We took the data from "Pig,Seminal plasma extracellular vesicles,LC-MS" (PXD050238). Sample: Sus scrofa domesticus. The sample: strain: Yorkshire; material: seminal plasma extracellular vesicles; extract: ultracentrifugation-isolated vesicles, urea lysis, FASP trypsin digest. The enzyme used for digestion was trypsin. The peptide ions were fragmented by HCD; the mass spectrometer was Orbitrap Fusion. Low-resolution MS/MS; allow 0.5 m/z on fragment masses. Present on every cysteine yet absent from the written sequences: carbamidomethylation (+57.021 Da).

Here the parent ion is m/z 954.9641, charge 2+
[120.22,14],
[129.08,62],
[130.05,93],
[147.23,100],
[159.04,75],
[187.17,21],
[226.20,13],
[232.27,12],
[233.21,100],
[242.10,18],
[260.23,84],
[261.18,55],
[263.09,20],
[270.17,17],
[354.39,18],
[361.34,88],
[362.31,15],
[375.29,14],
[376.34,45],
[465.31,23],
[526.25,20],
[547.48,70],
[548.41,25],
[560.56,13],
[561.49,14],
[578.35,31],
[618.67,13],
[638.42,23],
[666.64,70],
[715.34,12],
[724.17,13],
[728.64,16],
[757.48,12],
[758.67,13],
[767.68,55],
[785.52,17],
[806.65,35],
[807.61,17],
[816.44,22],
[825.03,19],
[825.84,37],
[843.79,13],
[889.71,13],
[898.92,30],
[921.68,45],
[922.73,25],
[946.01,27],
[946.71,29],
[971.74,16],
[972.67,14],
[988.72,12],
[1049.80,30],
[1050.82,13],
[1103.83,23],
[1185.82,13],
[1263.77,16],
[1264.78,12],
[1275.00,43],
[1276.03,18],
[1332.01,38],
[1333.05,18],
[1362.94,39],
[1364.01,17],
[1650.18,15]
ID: IFN(deam)SDGPQKDCVWTIK (strong, 95%)
Modifications: deamidation on N3 | Elemental formula: C85H129N21O27S | Calculated monoisotopic mass: 1907.9087 Da | Backbone bonds with an ion: 13 of 15
Identified fragments:
  120.22 imm(F)
  147.23 y(1)
  159.04 imm(W)
  233.21 a(2)
  260.23 y(2)
  361.34 y(3)
  362.31 y(3) isotope
  376.34 b(3)
  547.48 y(4)
  548.41 y(4) isotope
  560.56 b(5)-H2O
  561.49 b(5)-NH3
  578.35 b(5)
  666.64 y(11)^2
  715.34 b(7)-NH3 or y(12)-H2O^2
  724.17 y(12)^2
  758.67 y(13)-H2O^2
  767.68 y(13)^2
  806.65 y(6)
  807.61 y(6) isotope
  825.03 y(14)^2
  825.84 b(14)^2
  889.71 y(15)-H2O^2
  921.68 y(7)
  922.73 y(7) isotope
  946.01 precursor-H2O^2
  971.74 b(9)-NH3
  988.72 b(9)
  1049.80 y(8)
  1050.82 y(8) isotope
  1103.83 b(10)
  1263.77 b(11)
  1264.78 b(11) isotope
  1275.00 y(10)
  1276.03 y(10) isotope
  1332.01 y(11)
  1333.05 y(11) isotope
  1362.94 b(12)
  1364.01 b(12) isotope